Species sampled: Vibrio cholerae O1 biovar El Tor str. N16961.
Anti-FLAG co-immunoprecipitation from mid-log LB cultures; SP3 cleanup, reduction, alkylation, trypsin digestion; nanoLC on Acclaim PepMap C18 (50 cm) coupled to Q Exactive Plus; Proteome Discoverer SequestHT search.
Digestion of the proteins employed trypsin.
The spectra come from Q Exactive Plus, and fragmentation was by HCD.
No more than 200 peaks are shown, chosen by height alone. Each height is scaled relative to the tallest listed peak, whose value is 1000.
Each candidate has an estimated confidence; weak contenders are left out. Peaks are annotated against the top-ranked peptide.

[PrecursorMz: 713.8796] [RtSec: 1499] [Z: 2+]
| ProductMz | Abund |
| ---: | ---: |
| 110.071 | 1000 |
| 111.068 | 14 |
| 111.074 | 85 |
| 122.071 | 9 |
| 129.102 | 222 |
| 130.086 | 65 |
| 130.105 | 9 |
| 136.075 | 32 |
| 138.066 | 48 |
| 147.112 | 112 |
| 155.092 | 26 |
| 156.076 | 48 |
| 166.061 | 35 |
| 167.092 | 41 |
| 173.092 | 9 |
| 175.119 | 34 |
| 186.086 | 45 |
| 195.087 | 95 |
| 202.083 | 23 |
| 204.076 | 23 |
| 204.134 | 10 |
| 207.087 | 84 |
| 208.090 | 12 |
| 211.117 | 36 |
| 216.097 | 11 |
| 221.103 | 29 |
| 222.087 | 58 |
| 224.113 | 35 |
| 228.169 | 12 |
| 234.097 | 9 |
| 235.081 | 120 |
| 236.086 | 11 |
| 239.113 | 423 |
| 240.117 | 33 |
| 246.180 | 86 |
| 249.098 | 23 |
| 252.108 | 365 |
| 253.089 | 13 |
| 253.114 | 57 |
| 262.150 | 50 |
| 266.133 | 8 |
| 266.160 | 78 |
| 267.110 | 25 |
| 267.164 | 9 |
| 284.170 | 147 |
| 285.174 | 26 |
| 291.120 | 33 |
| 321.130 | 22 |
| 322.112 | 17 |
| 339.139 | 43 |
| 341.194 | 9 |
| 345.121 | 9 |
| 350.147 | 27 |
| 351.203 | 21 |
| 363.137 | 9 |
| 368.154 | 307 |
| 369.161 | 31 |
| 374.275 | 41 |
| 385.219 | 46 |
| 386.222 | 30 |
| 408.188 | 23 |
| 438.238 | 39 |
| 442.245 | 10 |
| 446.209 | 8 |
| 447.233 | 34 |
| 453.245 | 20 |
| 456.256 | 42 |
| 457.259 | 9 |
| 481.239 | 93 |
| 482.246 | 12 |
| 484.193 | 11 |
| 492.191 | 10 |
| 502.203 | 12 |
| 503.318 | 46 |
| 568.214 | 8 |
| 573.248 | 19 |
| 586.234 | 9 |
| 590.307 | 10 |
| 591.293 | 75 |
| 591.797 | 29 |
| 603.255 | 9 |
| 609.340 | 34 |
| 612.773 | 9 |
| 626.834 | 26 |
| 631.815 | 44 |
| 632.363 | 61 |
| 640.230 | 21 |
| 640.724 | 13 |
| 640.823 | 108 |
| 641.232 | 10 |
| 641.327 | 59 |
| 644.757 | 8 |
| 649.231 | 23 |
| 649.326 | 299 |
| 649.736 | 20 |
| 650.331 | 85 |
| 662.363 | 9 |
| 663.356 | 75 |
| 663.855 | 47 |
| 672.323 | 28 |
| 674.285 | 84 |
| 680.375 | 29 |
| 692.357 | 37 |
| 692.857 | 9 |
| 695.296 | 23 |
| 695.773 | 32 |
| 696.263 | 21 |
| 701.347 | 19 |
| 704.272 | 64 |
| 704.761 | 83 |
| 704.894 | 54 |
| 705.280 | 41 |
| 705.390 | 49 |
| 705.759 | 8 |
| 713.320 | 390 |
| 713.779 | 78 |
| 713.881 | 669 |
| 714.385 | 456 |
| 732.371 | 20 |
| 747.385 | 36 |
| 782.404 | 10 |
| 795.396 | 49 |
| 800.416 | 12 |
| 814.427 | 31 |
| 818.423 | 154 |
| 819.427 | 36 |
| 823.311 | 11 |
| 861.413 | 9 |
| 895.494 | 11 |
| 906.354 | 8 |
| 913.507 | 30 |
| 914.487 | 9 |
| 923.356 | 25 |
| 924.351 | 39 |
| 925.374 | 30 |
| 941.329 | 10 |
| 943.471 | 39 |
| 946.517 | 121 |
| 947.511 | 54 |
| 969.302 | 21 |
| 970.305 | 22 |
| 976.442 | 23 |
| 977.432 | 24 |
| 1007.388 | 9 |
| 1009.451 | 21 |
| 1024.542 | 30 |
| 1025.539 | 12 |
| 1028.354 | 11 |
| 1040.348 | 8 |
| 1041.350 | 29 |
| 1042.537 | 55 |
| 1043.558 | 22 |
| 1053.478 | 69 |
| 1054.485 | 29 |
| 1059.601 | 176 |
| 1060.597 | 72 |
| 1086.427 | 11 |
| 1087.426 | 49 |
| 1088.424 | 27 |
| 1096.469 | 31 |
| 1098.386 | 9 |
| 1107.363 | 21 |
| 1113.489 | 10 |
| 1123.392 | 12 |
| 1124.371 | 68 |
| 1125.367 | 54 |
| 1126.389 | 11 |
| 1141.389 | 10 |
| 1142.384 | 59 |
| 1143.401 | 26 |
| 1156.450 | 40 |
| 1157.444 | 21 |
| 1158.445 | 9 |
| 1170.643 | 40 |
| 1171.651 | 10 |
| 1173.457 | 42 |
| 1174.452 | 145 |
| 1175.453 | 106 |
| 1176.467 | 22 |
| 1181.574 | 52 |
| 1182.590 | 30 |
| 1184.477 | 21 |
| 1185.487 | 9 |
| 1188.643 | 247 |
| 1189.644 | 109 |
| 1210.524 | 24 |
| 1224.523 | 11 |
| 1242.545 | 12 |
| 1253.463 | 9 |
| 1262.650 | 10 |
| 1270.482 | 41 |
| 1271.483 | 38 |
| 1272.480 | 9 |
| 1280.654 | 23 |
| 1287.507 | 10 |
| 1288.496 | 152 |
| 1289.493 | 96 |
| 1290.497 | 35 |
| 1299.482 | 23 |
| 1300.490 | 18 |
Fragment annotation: immonium H = 110.071, immonium H iso1 = 111.074, y1-H2O = 129.102, y1-NH3 = 130.086, y1-H2O iso1 = 130.105, y1 = 147.112, a2 = 211.117, b2-H2O = 221.103, y2-H2O = 228.169, b2 = 239.113, b2 iso1 = 240.117, y2 = 246.180, int(HE-H2O) = 249.098, int(HE) = 267.110, b3-H2O = 350.147, b3 = 368.154, b3 iso1 = 369.161, y3 = 374.275, a4 = 453.245, b4 = 481.239, b4 iso1 = 482.246, y4 = 503.318, b10++ = 591.293, b10++ iso1 = 591.797, b5 = 609.340, b11-H2O++ = 631.815, y5 = 632.363, b11++ = 640.823, b11++ iso1 = 641.327, b6-H2O = 662.363, y11++ = 663.356, y11++ iso1 = 663.855, b6 = 680.375, precursor++ = 713.881, precursor++ iso1 = 714.385, y6 = 747.385, b7 = 795.396, y7-H2O = 800.416, y7 = 818.423, y7 iso1 = 819.427, y8 = 946.517, b9 = 1053.478, b9 iso1 = 1054.485, y9 = 1059.601, y9 iso1 = 1060.597, y10-H2O = 1170.643, y10-H2O iso1 = 1171.651, b10 = 1181.574, y10 = 1188.643, y10 iso1 = 1189.644, b11 = 1280.654
Rank 1: THELKADEEKVK
How sure: 99%
Chemical formula: C61H103N17O22 | Error: -1.2 ppm | Matched intensity: 50% | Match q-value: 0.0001 | Organism: Vibrio cholerae | Observed mass: 1425.745 Da | Stretches of unproven order: none